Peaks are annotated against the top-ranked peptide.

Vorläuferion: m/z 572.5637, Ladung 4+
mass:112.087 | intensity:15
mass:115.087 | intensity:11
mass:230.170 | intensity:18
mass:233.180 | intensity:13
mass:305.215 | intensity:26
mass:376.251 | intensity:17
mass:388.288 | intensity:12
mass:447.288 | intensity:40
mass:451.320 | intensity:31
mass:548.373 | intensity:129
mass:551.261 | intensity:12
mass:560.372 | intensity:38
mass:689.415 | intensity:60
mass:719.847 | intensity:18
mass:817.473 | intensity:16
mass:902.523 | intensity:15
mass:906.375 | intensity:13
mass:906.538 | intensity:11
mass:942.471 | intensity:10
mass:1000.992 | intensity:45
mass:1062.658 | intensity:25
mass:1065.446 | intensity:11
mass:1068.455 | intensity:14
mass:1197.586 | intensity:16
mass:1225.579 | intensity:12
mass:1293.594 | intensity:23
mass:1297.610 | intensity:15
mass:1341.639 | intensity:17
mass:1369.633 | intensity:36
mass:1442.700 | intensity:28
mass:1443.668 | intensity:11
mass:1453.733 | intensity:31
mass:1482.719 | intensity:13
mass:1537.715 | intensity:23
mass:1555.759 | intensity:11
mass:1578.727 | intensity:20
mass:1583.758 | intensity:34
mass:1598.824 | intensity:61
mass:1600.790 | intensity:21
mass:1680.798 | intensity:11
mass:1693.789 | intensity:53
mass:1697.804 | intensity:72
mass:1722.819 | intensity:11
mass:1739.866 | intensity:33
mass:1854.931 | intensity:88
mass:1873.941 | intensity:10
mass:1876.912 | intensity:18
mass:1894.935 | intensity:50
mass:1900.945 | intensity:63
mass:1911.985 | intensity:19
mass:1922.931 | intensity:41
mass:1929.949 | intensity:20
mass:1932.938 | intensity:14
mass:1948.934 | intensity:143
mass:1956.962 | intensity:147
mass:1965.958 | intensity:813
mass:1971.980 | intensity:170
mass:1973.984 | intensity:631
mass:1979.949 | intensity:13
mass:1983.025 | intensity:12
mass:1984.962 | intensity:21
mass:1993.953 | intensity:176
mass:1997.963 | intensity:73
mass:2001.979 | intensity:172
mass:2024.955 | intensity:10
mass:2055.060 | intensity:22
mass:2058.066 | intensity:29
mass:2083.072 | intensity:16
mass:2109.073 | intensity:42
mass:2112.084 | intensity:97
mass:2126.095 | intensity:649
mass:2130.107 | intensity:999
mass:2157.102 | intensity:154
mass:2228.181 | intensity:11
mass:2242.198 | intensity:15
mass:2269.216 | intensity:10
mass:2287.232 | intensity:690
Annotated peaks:
prec+	2287.232
y2+	548.373
y11+	1598.824
b4+	689.415
b2+	447.288
b3+	560.372
b10+	1369.633
b12+	1583.758
b13+	1739.866
y10-NH3+	1453.733
y1+	451.320
cleaved tag	305.215
y7+	1062.658
y14+	1911.985
a10+	1341.639
b1+	376.251
a8+	1197.586
b5+	817.473
R-NH3 immonium	112.087
b11+	1482.719
b8+	1225.579
Rank 1: [TMTpro]-AALEQPC[Carbamidomethyl]EGSLTRPK[TMTpro] + a sodium ion in place of a proton (+21.982 Da) (site open)
Certainty: about even
Also possible: none

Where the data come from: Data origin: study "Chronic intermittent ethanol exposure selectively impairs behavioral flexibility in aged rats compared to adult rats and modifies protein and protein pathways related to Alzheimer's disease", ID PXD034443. The sample derives from Rattus norvegicus. Enzyme used for proteolysis: trypsin. Run on Q Exactive HF.